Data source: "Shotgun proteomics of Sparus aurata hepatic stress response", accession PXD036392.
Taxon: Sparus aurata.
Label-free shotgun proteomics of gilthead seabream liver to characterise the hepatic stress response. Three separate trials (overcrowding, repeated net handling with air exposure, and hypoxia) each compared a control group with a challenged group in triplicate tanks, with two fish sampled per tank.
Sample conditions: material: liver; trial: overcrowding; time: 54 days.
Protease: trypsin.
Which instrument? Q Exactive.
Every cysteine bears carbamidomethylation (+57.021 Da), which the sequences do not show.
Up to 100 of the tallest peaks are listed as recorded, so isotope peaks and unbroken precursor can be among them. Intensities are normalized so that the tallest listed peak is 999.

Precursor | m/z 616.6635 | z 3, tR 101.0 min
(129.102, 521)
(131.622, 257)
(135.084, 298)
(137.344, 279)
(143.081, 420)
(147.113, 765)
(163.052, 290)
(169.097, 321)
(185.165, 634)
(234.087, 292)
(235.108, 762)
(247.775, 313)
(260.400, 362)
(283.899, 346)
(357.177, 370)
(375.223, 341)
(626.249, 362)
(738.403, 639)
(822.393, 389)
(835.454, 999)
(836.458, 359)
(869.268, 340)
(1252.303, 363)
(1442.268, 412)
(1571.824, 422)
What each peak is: 835.454 -> y(7), 147.113 -> y(1), 738.403 -> y(6), 129.102 -> y(1)-H2O, 143.081 -> b(2), 357.177 -> internal AADV, 836.458 -> y(7) M+1, 375.223 -> y(3)
Rank 1: AAAADVILSSNPSYIEVK
Assignment confidence: 90%
PTMs: none | Chemical formula: C82H134N20O28 | Calculated monoisotopic mass: 1846.9676 Da | Precursor error: +0.6 ppm | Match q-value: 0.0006 | From protein: Microsomal triglyceride transfer protein (MTTP, A0A671WSL7) | Protein positions: 578-595 | Neutral mass: 1846.969 Da | Residues whose order the peaks leave open: A3-N11, S13-I15, E16-V17